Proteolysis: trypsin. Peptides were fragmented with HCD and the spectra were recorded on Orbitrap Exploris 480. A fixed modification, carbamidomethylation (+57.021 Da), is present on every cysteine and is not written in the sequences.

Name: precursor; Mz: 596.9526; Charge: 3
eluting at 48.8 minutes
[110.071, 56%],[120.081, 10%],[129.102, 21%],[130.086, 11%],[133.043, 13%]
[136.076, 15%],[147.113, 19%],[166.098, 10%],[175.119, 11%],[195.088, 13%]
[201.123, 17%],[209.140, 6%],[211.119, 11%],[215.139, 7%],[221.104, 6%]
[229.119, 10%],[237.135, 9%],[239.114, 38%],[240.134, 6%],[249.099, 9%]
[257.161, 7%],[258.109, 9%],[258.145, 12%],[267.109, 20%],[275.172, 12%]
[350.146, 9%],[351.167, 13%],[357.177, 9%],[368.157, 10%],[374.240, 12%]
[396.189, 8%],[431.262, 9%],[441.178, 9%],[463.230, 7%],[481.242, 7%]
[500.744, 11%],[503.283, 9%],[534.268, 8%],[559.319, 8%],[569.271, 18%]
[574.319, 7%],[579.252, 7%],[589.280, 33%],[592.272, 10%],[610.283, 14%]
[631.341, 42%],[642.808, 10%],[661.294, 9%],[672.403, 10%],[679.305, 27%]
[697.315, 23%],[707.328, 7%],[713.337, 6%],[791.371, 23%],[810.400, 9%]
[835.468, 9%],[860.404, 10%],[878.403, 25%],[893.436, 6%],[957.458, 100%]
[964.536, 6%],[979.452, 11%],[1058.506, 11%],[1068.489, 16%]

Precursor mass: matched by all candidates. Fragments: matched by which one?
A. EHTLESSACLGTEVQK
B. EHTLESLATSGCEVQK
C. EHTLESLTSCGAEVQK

Choice C, EHTLESLTSCGAEVQK.

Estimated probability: 0.99
What each peak is: 110.071 (immonium H), 129.102 (y1-H2O), 130.086 (y1-NH3), 133.043 (immonium C(cam)), 147.113 (y1), 201.123 (internal SL), 215.139 (internal TL), 229.119 (internal EV), 239.114 (a2), 249.099 (b2-H2O), 257.161 (y2-H2O), 258.109 (internal GAE), 258.145 (y2-NH3), 267.109 (b2), 275.172 (y2), 350.146 (b3-H2O), 357.177 (internal EVQ), 368.157 (b3), 374.240 (y3), 396.189 (y7(2+)), 463.230 (b4-H2O), 481.242 (b4), 503.283 (y4), 574.319 (y5), 592.272 (b5-H2O), 610.283 (b5), 631.341 (y6), 679.305 (b6-H2O), 697.315 (b6), 791.371 (y7), 810.400 (b7), 878.403 (y8), 893.436 (b8-H2O), 979.452 (y9)